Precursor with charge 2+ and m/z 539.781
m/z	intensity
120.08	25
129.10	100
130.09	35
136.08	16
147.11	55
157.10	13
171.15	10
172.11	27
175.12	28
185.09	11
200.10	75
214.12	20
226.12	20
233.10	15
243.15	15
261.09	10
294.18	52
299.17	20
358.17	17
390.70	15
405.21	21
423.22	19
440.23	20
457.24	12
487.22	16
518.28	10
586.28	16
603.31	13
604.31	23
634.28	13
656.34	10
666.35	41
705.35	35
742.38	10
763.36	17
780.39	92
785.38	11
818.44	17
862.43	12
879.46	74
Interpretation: [+43.0058]-GVVNKDEFK, probability 0.99
Modified residues: carbamylation on the N-terminus
Calculated mass: 1077.5455 Da
Share of listed intensity explained: 76%
Cleavages seen: 6 of 8
Protein match: Myosin regulatory light chain 2, atrial isoform (MYL7, Q01449)
Protein positions: 120-128
Order not fixed by the main ion series: G1-V2, K5-D6
Fragment assignments:
mz,ion
147.11,y_1
294.18,y_2
423.22,y_3
666.35,y_5
780.39,y_6
390.70,y_6++
879.46,y_7
440.23,y_7++
200.10,b_2
299.17,b_3
656.34,b_6
785.38,b_7
129.10,y_1-H2O
130.09,y_1-NH3
405.21,y_3-H2O
763.36,y_6-NH3
862.43,y_7-NH3
172.11,a_2
214.12,VN internal
243.15,NK internal
358.17,NKD internal
457.24,VNKD internal
487.22,NKDE internal
120.08,immonium F

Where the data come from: Derived from Homo sapiens. Proteolysis was carried out with trypsin. The technique used to fragment the peptides was HCD.